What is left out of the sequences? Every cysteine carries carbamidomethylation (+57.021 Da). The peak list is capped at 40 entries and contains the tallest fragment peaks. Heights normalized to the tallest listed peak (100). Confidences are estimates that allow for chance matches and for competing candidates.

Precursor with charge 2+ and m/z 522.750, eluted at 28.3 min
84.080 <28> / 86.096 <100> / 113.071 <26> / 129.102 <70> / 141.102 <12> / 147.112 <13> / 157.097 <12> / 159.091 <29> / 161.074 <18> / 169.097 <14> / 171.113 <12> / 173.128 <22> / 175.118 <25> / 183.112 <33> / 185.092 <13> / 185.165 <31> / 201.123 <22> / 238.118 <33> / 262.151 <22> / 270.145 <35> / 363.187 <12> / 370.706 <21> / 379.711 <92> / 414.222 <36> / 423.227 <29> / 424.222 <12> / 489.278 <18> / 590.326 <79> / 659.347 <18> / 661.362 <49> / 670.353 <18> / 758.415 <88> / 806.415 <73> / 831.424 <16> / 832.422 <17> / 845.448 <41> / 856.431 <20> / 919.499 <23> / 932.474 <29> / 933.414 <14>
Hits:
1. GMWGHLTDK, 0.99
Modifications: none; Calculated mass: 1043.4859 Da; Intensity explained: 24%; Bond coverage: 4 of 8; Measured neutral mass: 1043.485 Da; Order not shown by the fragments: G1-M2, G4-L6, T7-D8
Assignments: 84.080 -> K-NH3 immonium, 86.096 -> L/I immonium, 129.102 -> y1-H2O, 147.112 -> y1, 159.091 -> W immonium, 161.074 -> a2, 363.187 -> y3, 670.353 -> y6, 856.431 -> y7
Looks chimeric with: LSSPATLNSR [z=2] - 175.118 -> y1, 201.123 -> b2, 262.151 -> y2, 489.278 -> y4, 590.326 -> y5, 661.362 -> y6, 758.415 -> y7, 845.448 -> y8, 932.474 -> y9

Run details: The sample derives from Prevotella intermedia ATCC 25611 = DSM 20706. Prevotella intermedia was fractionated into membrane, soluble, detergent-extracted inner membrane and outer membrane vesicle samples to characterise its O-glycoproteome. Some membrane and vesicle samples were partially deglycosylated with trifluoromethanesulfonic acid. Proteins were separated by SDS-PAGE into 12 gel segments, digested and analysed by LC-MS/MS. Conditions of this sample: strain: ATCC 25611. Protease for the digest: trypsin. Mass spectrometer used: Orbitrap Fusion Lumos.